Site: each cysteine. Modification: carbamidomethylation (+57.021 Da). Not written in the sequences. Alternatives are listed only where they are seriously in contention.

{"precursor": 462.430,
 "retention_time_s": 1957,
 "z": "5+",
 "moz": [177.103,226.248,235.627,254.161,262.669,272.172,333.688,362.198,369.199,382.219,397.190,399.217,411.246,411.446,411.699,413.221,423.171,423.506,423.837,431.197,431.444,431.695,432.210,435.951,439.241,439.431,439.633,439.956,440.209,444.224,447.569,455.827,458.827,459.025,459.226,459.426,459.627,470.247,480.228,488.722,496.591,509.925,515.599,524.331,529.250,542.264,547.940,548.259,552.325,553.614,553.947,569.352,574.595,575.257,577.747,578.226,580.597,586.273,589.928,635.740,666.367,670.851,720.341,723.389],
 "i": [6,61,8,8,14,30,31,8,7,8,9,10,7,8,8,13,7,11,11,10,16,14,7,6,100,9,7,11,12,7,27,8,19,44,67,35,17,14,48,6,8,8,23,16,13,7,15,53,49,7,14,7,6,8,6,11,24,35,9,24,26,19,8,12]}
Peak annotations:
| m/z | ion |
|---|---|
| 235.627 | y4++ |
| 254.161 | b2+ |
| 333.688 | b7++ |
| 362.198 | b8++ |
| 369.199 | y3+ |
| 382.219 | b4+ |
| 411.246 | a5+ |
| 432.210 | y11+++ |
| 439.241 | b5+ |
| 458.827 | precursor-H2O^5 |
| 459.025 | precursor-NH3^5 |
| 459.226 | precursor-NH3^5 isotope |
| 459.426 | precursor-NH3^5 2nd isotope |
| 459.627 | precursor-NH3^5 3rd isotope |
| 470.247 | y4+ |
| 480.228 | y13+++ |
| 524.331 | a6+ |
| 529.250 | y14+++ |
| 548.259 | b16+++ |
| 552.325 | b6+ |
| 586.273 | y16+++ |
| 666.367 | b7+ |
| 670.851 | y13-H3PO4++ |
| 723.389 | b8+ |
Peptide matches: {"RPAGGLNGFGSHRPAS(+79.97)PVTHGR": "80%", "RPAGGLNGFGS(+79.97)HRPASPVTHGR": "15%"}
The fragments leave the site open.

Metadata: The sample is from Arabidopsis thaliana. Recorded for this sample: strain: Col-0; genotype: wild type; material: shoot; treatment: abscisic acid (ABA); dose: 50 µM; time: 90 min; extract: phosphopeptide enrichment (HAMMOC). The digestion used trypsin. Run on Q Exactive, fragmented with HCD.